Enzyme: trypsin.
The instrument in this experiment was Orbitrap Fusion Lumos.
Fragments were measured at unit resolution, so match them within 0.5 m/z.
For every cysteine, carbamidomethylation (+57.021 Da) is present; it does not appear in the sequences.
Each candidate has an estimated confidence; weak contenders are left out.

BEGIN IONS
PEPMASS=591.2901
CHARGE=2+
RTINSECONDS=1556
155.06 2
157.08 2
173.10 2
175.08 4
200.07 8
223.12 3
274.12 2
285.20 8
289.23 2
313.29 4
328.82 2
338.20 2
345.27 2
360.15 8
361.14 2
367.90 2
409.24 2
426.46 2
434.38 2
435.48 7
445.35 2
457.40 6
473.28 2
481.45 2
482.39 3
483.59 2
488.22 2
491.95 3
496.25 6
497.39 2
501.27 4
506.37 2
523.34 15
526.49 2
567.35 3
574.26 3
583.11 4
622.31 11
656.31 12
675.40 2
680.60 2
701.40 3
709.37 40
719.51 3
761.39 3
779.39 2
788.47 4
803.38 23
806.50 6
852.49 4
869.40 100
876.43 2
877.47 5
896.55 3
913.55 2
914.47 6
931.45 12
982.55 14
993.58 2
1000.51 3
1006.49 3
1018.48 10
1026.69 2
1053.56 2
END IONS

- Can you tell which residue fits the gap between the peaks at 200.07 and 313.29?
  Delta = 113.22; match: leucine or isoleucine (L/I) (residue mass 113.08).

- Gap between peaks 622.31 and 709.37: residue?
  Peak-to-peak difference 87.06; matches serine (S), residue mass 87.03.

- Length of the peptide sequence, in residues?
  Residues: 11.

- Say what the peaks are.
  175.08 = y1+ +R, 360.15 = y3+ +AN, 523.34 = y4+ +Y, 622.31 = y5+ +V, 709.37 = y6+ +S, 869.40 = y7+ +C, 982.55 = y8+ +I, 200.07 = b3+ +AGA, 313.29 = b4+ +I, 473.28 = b5+ +C, 157.08 = y1-H2O+, 285.20 = a4+, 361.14 = y3+ M+1

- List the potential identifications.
  AGAICSVYANR
Confidence in the match: 0.99